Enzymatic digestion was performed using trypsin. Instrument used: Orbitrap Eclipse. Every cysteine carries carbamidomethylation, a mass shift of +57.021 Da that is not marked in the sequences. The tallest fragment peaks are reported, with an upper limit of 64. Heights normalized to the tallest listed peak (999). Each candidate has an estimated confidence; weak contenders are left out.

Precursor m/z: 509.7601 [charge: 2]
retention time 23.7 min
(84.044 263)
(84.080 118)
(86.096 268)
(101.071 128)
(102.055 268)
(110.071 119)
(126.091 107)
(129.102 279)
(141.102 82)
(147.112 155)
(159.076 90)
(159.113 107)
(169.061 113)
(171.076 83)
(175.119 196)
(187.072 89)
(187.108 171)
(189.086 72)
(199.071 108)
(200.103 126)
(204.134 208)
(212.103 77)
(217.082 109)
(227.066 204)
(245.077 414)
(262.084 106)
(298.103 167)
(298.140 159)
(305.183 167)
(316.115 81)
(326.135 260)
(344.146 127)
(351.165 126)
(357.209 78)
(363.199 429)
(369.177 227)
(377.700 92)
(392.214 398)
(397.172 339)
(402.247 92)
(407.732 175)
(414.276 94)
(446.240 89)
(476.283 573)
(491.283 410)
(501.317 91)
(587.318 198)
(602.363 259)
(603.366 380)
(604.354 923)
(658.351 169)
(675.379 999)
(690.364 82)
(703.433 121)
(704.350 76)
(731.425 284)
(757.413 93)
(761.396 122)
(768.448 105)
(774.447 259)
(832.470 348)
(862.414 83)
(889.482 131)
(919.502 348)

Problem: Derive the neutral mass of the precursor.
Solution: Multiplying (m/z − 1.00728) by 2 gives a neutral mass of 1017.506 Da.

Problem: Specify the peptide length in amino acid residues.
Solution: Number of residues: 9.

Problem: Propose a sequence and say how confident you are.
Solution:
#1 EDVAQLSTR (prob. 99%)

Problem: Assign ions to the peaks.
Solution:
m/z 84.044: imm. E-H2O
m/z 86.096: imm. L/I
m/z 101.071: imm. Q
m/z 102.055: a1
m/z 175.119: y1
m/z 217.082: a2
m/z 227.066: b2-H2O
m/z 245.077: b2
m/z 326.135: b3-H2O
m/z 344.146: b3
m/z 363.199: y3
m/z 397.172: b4-H2O
m/z 476.283: y4
m/z 587.318: y5-NH3
m/z 658.351: y6-NH3
m/z 675.379: y6
m/z 757.413: y7-NH3
m/z 774.447: y7
m/z 889.482: y8
Probable second peptide in the scan: EGEVLVSTGK, charge 2, m/z 509.77; its peaks: y1 147.112, b2 187.072, y2 204.134, y3 305.183, b3 316.115, y4 392.214, y5 491.283, y7 703.433